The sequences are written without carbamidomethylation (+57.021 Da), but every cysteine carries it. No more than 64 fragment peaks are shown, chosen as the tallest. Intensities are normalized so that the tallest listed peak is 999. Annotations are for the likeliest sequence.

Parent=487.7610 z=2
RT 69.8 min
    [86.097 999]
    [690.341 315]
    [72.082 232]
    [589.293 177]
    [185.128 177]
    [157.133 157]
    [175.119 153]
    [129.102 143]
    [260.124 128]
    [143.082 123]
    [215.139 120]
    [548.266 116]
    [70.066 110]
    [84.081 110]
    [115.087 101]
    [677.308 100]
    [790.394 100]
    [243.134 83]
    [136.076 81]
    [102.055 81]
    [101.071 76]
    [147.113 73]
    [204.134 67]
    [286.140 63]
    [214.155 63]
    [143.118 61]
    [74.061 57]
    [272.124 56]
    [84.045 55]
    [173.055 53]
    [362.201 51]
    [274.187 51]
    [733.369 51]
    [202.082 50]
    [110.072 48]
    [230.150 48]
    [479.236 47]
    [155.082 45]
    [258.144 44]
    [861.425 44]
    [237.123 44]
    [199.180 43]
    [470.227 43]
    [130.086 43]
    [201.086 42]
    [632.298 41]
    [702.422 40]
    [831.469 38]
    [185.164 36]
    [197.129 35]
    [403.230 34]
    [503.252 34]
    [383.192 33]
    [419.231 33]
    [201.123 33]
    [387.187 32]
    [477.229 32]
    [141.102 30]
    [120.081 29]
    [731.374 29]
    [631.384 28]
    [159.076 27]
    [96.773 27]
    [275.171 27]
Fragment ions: -
Match: unassigned
Measured neutral mass: 973.507 Da

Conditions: Conditions of this sample: organism: Synechococcus; treatment: cyanophage infection. enzyme=trypsin. Instrument: Q Exactive (fragmentation by HCD).